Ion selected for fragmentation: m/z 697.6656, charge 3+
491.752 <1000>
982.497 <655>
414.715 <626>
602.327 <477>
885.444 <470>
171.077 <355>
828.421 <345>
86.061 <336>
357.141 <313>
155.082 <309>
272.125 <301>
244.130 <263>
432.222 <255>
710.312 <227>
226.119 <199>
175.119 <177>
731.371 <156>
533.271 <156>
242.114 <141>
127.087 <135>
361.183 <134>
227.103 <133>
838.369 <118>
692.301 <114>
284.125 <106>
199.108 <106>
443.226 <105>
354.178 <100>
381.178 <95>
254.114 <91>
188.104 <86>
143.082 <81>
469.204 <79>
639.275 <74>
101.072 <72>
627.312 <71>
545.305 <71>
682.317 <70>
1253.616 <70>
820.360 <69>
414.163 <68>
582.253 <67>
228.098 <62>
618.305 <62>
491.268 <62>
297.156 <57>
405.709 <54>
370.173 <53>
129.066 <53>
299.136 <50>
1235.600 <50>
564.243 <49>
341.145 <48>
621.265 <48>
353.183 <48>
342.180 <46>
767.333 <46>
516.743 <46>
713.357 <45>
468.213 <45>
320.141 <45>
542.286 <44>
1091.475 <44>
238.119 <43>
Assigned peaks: int AG-CO at 101.072, int PG-CO at 127.087, int AG at 129.066, int PG at 155.082, y1 at 175.119, int TP at 199.108, int GPA at 226.119, int PQ[Deamidated] at 227.103, b3 at 242.114, int GPQ[Deamidated] at 284.125, int PAGA at 297.156, b4 at 299.136, int DGPA at 341.145, int PGTP at 353.183, int PGSD at 357.141, y3 at 361.183, int PGPQ[Deamidated] at 381.178, int PGSDG at 414.163, y8²⁺ at 414.715, y4 at 432.222, y9²⁺ at 443.226, y10²⁺ at 491.752, y11-H2O²⁺ at 533.271, y5 at 545.305, y6 at 602.327, y7 at 731.371, y8 at 828.421, y9 at 885.444, y10 at 982.497, b14-H2O at 1091.475
Suggested sequence: GSPGSDGPAGAPGTPGPQ[Deamidated]GIAGQ[Deamidated]R
P(correct): 98%
Mods: deamidation on Q18 and deamidation on Q23
Molecular formula: C86H135N27O34
Monoisotopic mass: 2089.9665 Da
Mass error: +4.1 ppm
Explained intensity: 66%
Bonds covered: 11 of 23

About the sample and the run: Sample details: material: ancient bone (Pleistocene); extract: eFASP tryptic digest. Digestion of the proteins employed trypsin. Measurements were performed with Q Exactive Plus as the instrument.